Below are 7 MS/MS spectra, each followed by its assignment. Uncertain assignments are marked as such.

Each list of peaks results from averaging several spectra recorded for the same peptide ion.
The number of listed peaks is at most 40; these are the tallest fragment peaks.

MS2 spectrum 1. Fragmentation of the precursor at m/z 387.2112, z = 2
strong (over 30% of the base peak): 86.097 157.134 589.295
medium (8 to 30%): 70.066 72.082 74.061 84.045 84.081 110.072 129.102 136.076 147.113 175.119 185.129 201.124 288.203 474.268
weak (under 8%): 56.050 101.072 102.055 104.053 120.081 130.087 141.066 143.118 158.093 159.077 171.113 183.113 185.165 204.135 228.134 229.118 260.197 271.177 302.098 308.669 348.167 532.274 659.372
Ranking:
1) ALDGELR	0.95
Modified residues: none | Cleavages seen: 4 of 6
Ions assigned: 175.119 [y1] | 288.203 [y2] | 474.268 [y4] | 589.295 [y5] | 185.129 [b2] | 158.093 [y1-NH3] | 271.177 [y2-NH3] | 157.134 [a2] | 201.124 [internal-LD-CO] | 229.118 [internal-LD] | 302.098 [internal-DGE] | 84.045 [immonium E-H2O] | 86.097 [immonium L/I] | 102.055 [immonium E]

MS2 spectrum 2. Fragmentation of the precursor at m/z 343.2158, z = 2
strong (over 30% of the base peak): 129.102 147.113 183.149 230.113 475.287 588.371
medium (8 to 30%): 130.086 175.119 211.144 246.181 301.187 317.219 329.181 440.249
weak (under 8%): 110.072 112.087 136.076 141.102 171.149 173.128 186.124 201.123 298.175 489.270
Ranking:
1) PISAAVK	0.99
Modified residues: none | Cleavages seen: 6 of 6
Ions assigned: 147.113 [y1] | 246.181 [y2] | 317.219 [y3] | 475.287 [y5] | 588.371 [y6] | 211.144 [b2] | 298.175 [b3] | 440.249 [b5] | 129.102 [y1-H2O] | 130.086 [y1-NH3] | 183.149 [a2] | 173.128 [internal-IS-CO] | 201.123 [internal-IS] | 230.113 [internal-SAA] | 329.181 [internal-SAAV]

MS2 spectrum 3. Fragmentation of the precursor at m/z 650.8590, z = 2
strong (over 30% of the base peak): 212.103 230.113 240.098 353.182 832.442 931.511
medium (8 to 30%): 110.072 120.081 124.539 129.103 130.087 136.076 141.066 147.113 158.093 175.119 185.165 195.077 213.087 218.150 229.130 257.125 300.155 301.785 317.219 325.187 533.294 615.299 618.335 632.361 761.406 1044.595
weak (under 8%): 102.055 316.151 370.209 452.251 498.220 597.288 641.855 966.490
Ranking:
1) (cam)-QAIVAEVSEVAK	0.99
Modified residues: carbamidomethylation on the N-terminus | Cleavages seen: 9 of 11
Ions assigned: 147.113 [y1] | 218.150 [y2] | 317.219 [y3] | 533.294 [y5] | 632.361 [y6] | 761.406 [y7] | 832.442 [y8] | 931.511 [y9] | 1044.595 [y10] | 257.125 [b2] | 370.209 [b3] | 129.103 [y1-H2O] | 130.087 [y1-NH3] | 240.098 [b2-NH3] | 353.182 [b3-NH3] | 452.251 [b4-NH3] | 966.490 [b9-H2O] | 158.093 [a1] | 229.130 [a2] | 641.855 [p-H2O++] | 300.155 [internal-VAE] | 316.151 [internal-EVS] | 102.055 [immonium E]

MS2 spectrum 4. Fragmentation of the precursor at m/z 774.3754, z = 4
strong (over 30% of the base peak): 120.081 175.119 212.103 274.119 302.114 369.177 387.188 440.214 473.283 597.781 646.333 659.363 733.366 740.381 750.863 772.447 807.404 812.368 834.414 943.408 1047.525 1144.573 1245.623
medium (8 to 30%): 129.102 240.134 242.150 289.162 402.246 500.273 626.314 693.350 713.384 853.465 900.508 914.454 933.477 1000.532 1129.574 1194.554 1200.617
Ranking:
1) NFHNLADMPNIDVIN(deam)GQAEFINNHSLR	0.75
2) NFHNLADMPNIDVIDGQAEFINNHSLR	0.20
Ions assigned (first sequence): 175.119 [y1] | 740.381 [y6] | 853.465 [y7] | 1000.532 [y8] | 1129.574 [y9] | 1200.617 [y10] | 693.350 [y12++] | 750.863 [y13++] | 807.404 [y14++] | 914.454 [y16++] | 812.368 [b7] | 943.408 [b8] | 440.214 [internal-PNID] | 120.081 [immonium F]

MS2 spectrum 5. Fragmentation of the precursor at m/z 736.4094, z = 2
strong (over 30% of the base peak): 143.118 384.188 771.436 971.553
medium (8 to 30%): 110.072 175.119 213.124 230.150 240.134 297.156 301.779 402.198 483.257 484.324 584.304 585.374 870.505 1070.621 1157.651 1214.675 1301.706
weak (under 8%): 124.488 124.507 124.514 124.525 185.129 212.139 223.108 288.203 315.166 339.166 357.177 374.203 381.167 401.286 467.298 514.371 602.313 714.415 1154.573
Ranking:
1) (cam)-LSGSVTVGETPVIR	0.99
Modified residues: carbamidomethylation on the N-terminus | Cleavages seen: 12 of 13
Ions assigned: 175.119 [y1] | 288.203 [y2] | 484.324 [y4] | 585.374 [y5] | 714.415 [y6] | 771.436 [y7] | 870.505 [y8] | 971.553 [y9] | 1070.621 [y10] | 1157.651 [y11] | 1214.675 [y12] | 1301.706 [y13] | 315.166 [b3] | 402.198 [b4] | 602.313 [b6] | 467.298 [y4-NH3] | 240.134 [b2-H2O] | 297.156 [b3-H2O] | 384.188 [b4-H2O] | 483.257 [b5-H2O] | 584.304 [b6-H2O] | 143.118 [a1] | 230.150 [a2] | 374.203 [a4]

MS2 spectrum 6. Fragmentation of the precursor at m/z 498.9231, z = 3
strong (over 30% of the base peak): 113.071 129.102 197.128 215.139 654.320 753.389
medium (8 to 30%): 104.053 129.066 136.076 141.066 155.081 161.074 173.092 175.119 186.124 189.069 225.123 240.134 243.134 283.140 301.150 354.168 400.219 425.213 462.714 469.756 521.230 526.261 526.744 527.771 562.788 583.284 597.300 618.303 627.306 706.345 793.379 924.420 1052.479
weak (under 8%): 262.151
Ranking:
1) ELEANGKVGATYSR	0.99
Modified residues: none | Cleavages seen: 9 of 13
Ions assigned: 175.119 [y1] | 262.151 [y2] | 425.213 [y3] | 526.261 [y4] | 597.300 [y5] | 654.320 [y6] | 753.389 [y7] | 469.756 [y9++] | 243.134 [b2] | 618.303 [y12-NH3++] | 225.123 [b2-H2O] | 354.168 [b3-H2O] | 215.139 [a2] | 129.066 [internal-GA] | 155.081 [internal-AT-H2O] | 173.092 [internal-AT] | 186.124 [internal-GK] | 136.076 [immonium Y]

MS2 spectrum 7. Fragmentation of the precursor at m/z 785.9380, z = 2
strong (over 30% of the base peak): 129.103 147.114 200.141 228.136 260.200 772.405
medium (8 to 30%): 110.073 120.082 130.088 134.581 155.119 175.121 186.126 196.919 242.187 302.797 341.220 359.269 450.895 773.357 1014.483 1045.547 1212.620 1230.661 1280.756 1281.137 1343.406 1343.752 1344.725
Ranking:
1) (cam)-GLIGKEEDDVVVIK	0.99
Modified residues: carbamidomethylation on the N-terminus | Cleavages seen: 7 of 13
Ions assigned: 147.114 [y1] | 260.200 [y2] | 359.269 [y3] | 1045.547 [y9] | 1230.661 [y11] | 1343.752 [y12] | 228.136 [b2] | 341.220 [b3] | 1014.483 [b9] | 1212.620 [b11] | 129.103 [y1-H2O] | 130.088 [y1-NH3] | 242.187 [y2-H2O] | 200.141 [a2] | 186.126 [internal-GK]

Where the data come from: Organism of origin: Escherichia coli. Note that fragmentation was by HCD.